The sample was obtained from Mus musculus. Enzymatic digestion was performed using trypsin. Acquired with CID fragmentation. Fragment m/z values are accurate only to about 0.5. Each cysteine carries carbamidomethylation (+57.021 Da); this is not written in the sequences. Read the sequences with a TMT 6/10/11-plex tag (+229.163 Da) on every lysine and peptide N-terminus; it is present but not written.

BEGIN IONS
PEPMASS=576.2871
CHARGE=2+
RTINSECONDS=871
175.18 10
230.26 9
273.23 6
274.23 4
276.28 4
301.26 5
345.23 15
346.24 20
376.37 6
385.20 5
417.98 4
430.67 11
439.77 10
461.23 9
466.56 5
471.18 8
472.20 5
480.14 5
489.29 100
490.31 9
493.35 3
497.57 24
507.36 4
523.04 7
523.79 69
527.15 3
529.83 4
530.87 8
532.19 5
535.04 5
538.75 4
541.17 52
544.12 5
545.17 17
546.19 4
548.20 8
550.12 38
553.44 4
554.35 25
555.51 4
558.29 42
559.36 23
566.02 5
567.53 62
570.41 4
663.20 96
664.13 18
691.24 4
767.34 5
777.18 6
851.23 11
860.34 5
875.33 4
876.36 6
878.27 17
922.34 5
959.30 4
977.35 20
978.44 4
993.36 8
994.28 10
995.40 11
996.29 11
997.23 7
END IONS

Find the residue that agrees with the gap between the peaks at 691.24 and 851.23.
That is a gap of 159.99, so it matches cysteine (C) with carbamidomethylation (residue mass 160.03).

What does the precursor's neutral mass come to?
1150.560 Da, the result of (m/z minus 1.00728) times 2.

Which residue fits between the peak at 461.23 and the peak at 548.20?
The spacing of 86.97 matches serine (S), whose residue mass is 87.03.

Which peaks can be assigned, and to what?
- 175.18: y1
- 489.29: y4
- 691.24: y6
- 346.24: y6²⁺
- 851.23: y7
- 301.26: b1
- 461.23: b2
- 548.20: b3
- 663.20: b4
- 777.18: b5
- 878.27: b6
- 977.35: b7
- 471.18: y4-H2O
- 860.34: b6-H2O
- 959.30: b7-H2O
- 273.23: a1
- 567.53: p-H2O²⁺
- 490.31: y4+i
- 664.13: b4+i
- 978.44: b7+i

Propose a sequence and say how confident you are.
{"ACSDNTVR": "near certain, 99%"}

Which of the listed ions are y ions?
y1, y4, y6 and y7.

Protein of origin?
Mannose-6-phosphate isomerase (Mpi, Q924M7), residues 288 to 295.

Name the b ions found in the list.
b1, b2, b3, b4, b5, b6 and b7.

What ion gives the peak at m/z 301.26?
m/z 301.26 is b1: the first residue (A), charge 1+.